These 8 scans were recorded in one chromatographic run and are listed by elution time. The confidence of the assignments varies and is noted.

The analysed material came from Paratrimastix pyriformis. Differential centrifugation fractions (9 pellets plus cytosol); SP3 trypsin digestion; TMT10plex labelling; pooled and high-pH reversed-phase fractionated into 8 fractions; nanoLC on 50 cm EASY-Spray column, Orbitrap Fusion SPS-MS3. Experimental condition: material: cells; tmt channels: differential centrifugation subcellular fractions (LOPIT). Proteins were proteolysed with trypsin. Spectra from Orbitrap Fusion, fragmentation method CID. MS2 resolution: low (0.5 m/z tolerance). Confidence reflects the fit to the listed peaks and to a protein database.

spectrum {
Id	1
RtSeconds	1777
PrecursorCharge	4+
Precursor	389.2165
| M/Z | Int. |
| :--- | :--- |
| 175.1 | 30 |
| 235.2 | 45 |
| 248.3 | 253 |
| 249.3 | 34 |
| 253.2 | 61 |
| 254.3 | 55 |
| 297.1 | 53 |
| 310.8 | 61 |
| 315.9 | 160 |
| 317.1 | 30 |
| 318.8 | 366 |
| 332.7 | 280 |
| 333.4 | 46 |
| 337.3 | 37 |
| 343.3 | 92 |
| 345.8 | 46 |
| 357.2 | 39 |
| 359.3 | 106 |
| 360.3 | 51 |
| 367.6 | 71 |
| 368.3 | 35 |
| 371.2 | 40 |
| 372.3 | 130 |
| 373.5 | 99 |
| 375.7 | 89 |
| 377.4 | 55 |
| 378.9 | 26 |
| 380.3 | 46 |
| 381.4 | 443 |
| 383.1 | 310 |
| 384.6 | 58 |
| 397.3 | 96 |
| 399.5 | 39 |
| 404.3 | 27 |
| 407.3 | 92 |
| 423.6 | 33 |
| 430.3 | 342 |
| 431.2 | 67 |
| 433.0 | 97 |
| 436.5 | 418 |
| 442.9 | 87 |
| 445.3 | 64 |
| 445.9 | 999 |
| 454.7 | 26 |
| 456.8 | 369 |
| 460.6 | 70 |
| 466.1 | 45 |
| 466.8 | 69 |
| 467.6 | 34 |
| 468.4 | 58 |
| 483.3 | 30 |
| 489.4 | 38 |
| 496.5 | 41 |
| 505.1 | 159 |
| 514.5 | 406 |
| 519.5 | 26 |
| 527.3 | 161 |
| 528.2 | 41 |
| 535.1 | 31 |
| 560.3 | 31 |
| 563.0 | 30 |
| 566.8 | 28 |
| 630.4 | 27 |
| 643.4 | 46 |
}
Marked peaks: none made
Match: unassigned

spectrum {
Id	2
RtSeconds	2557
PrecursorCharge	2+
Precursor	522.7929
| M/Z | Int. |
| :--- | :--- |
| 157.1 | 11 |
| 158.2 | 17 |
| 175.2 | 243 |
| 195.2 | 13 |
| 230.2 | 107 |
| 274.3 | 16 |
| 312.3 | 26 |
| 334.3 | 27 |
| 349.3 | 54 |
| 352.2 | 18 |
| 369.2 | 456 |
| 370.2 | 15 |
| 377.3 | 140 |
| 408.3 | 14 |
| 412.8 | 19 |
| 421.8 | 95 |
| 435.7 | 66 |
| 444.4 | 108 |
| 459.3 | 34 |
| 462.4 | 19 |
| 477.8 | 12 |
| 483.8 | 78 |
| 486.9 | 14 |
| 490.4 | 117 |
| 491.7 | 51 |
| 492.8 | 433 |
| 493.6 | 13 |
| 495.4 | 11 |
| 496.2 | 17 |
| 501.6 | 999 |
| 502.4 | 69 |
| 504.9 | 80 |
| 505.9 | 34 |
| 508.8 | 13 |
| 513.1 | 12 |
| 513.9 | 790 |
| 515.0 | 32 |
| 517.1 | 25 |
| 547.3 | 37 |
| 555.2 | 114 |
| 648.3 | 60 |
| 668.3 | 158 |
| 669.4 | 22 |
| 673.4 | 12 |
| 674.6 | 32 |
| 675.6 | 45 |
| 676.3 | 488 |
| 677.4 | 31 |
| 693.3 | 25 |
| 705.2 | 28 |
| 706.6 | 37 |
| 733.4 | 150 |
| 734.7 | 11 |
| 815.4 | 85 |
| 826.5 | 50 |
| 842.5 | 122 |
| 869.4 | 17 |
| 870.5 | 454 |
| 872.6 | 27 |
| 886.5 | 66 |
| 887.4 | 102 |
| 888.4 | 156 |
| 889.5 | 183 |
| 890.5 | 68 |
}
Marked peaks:
175.2: y1
312.3: y2
369.2: y3
555.2: y5
668.3: y6
377.3: b1
490.4: b2
547.3: b3
676.3: b4
733.4: b5
870.5: b6
349.3: a1
842.5: a6
513.9: prec-H2O^2+
370.2: y3 iso1
669.4: y6 iso1
677.4: b4 iso1
Match: [+229.1629]-FIGEGHR
Probability: 0.99
Alternatives: none in contention
Cleavages seen: 6 of 6 | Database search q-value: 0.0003

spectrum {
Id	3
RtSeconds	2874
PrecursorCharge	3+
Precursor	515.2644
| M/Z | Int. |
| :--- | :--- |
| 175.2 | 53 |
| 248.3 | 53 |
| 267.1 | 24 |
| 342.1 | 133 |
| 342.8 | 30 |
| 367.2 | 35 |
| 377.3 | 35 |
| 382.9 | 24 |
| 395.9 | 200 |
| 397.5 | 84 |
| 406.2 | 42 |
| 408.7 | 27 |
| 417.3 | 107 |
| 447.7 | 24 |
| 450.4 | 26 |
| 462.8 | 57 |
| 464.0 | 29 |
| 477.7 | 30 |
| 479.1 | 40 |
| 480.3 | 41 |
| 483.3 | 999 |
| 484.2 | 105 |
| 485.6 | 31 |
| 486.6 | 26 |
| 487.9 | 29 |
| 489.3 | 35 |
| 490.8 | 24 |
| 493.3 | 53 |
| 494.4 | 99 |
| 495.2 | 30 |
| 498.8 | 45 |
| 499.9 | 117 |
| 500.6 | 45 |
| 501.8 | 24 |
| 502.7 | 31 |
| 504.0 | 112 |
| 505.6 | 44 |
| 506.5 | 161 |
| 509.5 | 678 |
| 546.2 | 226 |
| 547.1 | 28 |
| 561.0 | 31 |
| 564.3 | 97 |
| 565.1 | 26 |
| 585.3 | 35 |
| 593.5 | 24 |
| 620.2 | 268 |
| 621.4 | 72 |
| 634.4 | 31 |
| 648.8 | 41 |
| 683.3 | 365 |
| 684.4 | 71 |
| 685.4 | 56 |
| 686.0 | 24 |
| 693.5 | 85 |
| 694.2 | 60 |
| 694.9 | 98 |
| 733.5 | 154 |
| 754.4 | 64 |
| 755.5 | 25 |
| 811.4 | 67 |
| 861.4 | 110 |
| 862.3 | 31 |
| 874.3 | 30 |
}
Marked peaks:
175.2: y1
417.3: y3
546.2: y4
683.3: y5
342.1: y5^2+
811.4: y6
406.2: y6^2+
462.8: y7^2+
377.3: b1
506.5: b2
620.2: b3
733.5: b4
861.4: b5
499.9: b6^2+
564.3: b7^2+
509.5: prec-H2O^3+
547.1: y4 iso1
684.4: y5 iso1
862.3: b5 iso1
Match: [+229.1629]-FENLQHENQR
Probability: 0.99
Alternatives: none in contention
Cleavages seen: 8 of 9 | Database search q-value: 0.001

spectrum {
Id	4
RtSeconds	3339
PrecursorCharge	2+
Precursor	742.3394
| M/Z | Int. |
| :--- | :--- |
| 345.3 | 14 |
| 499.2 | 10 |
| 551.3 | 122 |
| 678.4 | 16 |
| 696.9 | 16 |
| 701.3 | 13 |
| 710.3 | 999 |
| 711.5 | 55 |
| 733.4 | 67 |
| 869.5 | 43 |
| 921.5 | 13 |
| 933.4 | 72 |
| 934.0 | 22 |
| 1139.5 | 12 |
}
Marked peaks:
551.3: y4
345.3: b1
933.4: b7
733.4: prec-H2O^2+
Match: [+229.1629]-DAM[+15.9949]AALDSC[+57.0215]ER
Probability: 0.90
Alternatives: none in contention
Cleavages seen: 2 of 10 | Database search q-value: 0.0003

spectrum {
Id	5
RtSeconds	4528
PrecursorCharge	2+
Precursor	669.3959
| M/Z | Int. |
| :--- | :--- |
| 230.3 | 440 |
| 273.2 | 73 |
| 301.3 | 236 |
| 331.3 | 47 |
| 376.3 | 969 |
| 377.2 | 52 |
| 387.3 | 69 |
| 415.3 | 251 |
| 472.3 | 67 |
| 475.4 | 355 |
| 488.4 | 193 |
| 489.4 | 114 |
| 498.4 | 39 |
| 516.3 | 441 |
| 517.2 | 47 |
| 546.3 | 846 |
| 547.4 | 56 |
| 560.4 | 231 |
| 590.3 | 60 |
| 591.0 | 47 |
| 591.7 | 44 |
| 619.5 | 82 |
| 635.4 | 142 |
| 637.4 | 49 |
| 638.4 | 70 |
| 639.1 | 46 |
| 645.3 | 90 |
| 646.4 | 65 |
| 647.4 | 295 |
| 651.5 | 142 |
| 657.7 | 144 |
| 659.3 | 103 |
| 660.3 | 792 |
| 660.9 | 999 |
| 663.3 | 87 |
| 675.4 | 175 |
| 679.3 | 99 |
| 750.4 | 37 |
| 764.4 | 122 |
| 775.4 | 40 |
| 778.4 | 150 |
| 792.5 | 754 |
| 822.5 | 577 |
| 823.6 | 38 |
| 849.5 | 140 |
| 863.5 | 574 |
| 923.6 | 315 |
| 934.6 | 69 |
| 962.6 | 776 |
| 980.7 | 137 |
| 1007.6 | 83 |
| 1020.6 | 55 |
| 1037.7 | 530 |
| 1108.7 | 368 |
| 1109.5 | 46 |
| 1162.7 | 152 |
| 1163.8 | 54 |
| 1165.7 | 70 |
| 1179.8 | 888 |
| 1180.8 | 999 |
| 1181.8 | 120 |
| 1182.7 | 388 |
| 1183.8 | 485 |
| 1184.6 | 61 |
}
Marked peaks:
376.3: y1
475.4: y2
546.3: y3
675.4: y4
822.5: y5
923.6: y6
1037.7: y7
301.3: b1
415.3: b2
516.3: b3
663.3: b4
792.5: b5
863.5: b6
962.6: b7
1020.6: y7-NH3
498.4: b3-H2O
775.4: b5-NH3
273.2: a1
387.3: a2
488.4: a3
635.4: a4
764.4: a5
934.6: a7
660.3: prec-H2O^2+
377.2: y1 iso1
517.2: b3 iso1
547.4: y3 iso1
823.6: y5 iso1
Match: [+229.1629]-ANTFEAVK[+229.1629]
Probability: 0.99
Alternatives: none in contention
Cleavages seen: 7 of 7 | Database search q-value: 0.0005

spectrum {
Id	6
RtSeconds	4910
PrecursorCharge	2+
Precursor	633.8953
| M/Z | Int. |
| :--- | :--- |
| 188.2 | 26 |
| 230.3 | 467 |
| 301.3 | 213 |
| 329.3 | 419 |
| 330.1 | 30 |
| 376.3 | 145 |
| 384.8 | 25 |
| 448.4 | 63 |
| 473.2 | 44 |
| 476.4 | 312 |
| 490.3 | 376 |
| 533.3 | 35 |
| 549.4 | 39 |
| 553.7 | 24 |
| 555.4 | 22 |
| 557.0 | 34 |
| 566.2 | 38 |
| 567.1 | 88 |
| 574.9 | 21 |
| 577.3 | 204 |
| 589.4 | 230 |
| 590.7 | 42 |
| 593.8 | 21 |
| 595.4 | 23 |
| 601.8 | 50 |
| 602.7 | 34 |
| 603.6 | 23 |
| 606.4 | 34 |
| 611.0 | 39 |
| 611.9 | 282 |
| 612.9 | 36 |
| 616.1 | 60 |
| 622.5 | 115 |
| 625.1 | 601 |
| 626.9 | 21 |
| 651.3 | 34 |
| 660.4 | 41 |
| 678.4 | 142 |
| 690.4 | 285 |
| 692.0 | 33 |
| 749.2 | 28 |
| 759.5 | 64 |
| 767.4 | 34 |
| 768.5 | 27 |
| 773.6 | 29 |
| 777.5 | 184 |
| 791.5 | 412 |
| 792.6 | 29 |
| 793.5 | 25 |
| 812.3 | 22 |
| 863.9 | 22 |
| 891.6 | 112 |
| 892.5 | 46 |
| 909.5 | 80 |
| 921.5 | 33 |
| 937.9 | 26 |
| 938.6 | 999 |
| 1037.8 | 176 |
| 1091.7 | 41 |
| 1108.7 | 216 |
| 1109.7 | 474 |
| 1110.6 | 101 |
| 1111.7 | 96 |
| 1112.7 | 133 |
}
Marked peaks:
376.3: y1
490.3: y2
589.4: y3
690.4: y4
791.5: y5
938.6: y6
329.3: b1
476.4: b2
577.3: b3
678.4: b4
777.5: b5
891.6: b6
473.2: y2-NH3
921.5: y6-NH3
660.4: b4-H2O
759.5: b5-H2O
301.3: a1
448.4: a2
549.4: a3
625.1: prec-H2O^2+
792.6: y5 iso1
892.5: b6 iso1
Match: [+229.1629]-VFTTVNK[+229.1629]
Probability: 0.99
Alternatives: none in contention
Cleavages seen: 6 of 6 | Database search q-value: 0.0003

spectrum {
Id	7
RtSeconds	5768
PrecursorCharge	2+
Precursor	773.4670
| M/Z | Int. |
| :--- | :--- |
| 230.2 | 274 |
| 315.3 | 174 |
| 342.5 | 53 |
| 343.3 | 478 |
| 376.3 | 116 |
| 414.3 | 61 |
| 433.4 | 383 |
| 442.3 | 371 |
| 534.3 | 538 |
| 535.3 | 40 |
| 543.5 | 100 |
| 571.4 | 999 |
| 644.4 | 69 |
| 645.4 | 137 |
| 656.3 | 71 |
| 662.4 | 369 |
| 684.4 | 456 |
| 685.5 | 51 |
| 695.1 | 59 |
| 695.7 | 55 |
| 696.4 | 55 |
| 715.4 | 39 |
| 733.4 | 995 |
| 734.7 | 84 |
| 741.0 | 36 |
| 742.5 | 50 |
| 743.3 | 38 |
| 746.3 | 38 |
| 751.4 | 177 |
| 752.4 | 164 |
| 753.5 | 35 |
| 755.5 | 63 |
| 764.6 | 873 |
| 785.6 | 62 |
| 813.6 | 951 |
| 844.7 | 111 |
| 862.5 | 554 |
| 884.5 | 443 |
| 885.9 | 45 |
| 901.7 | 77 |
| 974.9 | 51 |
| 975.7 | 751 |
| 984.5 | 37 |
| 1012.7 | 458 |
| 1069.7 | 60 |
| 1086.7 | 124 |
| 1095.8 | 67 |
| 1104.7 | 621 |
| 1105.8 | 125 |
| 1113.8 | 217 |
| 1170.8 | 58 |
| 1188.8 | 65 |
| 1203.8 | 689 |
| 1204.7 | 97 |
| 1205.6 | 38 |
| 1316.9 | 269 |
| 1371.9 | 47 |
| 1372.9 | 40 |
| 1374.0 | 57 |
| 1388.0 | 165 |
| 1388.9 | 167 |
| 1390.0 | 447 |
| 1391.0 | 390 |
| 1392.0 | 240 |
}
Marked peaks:
376.3: y1
433.4: y2
534.3: y3
662.4: y4
733.4: y5
862.5: y6
975.7: y7
1104.7: y8
1203.8: y9
343.3: b1
442.3: b2
571.4: b3
684.4: b4
813.6: b5
884.5: b6
1012.7: b7
1113.8: b8
1170.8: b9
644.4: y4-H2O
645.4: y4-NH3
715.4: y5-H2O
1086.7: y8-H2O
1095.8: b8-H2O
315.3: a1
414.3: a2
543.5: a3
785.6: a5
764.6: prec-H2O^2+
535.3: y3 iso1
685.5: b4 iso1
1105.8: y8 iso1
1204.7: y9 iso1
Match: [+229.1629]-LVELEAQTGK[+229.1629]
Probability: 0.99
Alternatives: none in contention
Cleavages seen: 9 of 9 | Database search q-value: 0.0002

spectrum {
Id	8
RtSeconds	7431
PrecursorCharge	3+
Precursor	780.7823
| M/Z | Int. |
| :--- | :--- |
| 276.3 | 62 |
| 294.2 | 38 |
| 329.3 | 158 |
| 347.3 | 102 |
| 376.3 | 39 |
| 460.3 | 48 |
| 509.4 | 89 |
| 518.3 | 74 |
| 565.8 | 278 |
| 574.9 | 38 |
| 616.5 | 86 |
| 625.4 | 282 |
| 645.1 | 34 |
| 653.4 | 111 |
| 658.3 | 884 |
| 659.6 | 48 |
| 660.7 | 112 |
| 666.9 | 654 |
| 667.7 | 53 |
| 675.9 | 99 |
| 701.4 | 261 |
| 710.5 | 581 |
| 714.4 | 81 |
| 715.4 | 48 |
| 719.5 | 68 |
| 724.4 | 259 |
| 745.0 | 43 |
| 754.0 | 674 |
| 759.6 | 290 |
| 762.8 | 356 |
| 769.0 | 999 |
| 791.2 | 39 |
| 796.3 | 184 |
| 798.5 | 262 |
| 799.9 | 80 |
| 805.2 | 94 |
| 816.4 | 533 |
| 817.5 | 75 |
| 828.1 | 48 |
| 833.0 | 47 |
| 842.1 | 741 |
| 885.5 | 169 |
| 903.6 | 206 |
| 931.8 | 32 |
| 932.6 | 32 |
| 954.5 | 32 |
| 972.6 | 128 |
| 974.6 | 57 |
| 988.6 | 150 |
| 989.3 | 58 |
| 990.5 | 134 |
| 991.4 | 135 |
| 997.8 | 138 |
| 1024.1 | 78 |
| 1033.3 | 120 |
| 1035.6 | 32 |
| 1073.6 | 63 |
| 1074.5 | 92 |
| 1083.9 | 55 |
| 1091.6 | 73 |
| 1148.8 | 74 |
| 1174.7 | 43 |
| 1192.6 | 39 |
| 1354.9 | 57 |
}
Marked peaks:
276.3: y2
347.3: y3
460.3: y4
658.3: y6
759.6: y7
816.4: y8
903.6: y9
990.5: y10
1091.6: y11
1192.6: y12
329.3: b1
653.4: b5
724.4: b6
1035.6: b9
1148.8: b10
675.9: b12^2+
719.5: b13^2+
762.8: b14^2+
842.1: b16^2+
1033.3: b20^2+
798.5: y8-H2O
1073.6: y11-H2O
616.5: b11-H2O^2+
666.9: b12-H2O^2+
710.5: b13-H2O^2+
754.0: b14-H2O^2+
833.0: b16-H2O^2+
988.6: b19-H2O^2+
1024.1: b20-H2O^2+
625.4: b11^2+ or a5
997.8: b19^2+ or y21-H2O^2+
1074.5: y11-NH3 or b21-H2O^2+
817.5: y8 iso1
Match: [+229.1629]-VPAGVAPLTLTTSSGTPTLATR
Probability: 0.99
Alternatives: none in contention
Cleavages seen: 14 of 21 | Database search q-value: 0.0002